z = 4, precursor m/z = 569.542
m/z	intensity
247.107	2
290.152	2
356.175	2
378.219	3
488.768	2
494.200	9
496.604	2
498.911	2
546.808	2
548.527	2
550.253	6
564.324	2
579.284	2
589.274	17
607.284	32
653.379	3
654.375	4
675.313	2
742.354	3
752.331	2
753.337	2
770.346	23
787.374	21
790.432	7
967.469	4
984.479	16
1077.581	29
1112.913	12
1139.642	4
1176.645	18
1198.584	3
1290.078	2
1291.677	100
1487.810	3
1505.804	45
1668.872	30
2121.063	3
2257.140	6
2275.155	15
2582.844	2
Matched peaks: 1291.677 y11, 1505.804 y12, 607.284 b6, 1668.872 y13, 1077.581 y9, 770.346 b7, 1176.645 y10, 589.274 b6-H2O, 984.479 b8, 2275.155 parent, 494.200 b5, 790.432 y6, 550.253 b9^2, 1487.810 y12-H2O, 653.379 y5, 1198.584 b10, 742.354 a7, 2121.063 y18-NH3, 488.768 y8^2, 752.331 b7-H2O
Top candidate: HPGDSIYK[+86.0368]DVTSVHLDHLR
Reliability: probable, 90%
Calculated monoisotopic mass: 2274.1393 Da
Backbone bonds with an ion: 9 of 18
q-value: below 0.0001
Protein match: [Pyruvate dehydrogenase [acetyl-transferring]]-phosphatase 2, mitochondrial (Pdp2, Q504M2)
Protein positions: 195-213
Measured neutral mass: 2274.139 Da
Residues whose order the peaks leave open: H1-S5, S12-V13, L15-R19

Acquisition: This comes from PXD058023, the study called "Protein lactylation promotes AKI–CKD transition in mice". Origin (species): Mus musculus. Experimental condition: material: kidney. The enzyme used for digestion was trypsin. Instrument = timsTOF Pro. Fragment m/z values are singly charged equivalents where a charge could be assigned, and as recorded otherwise.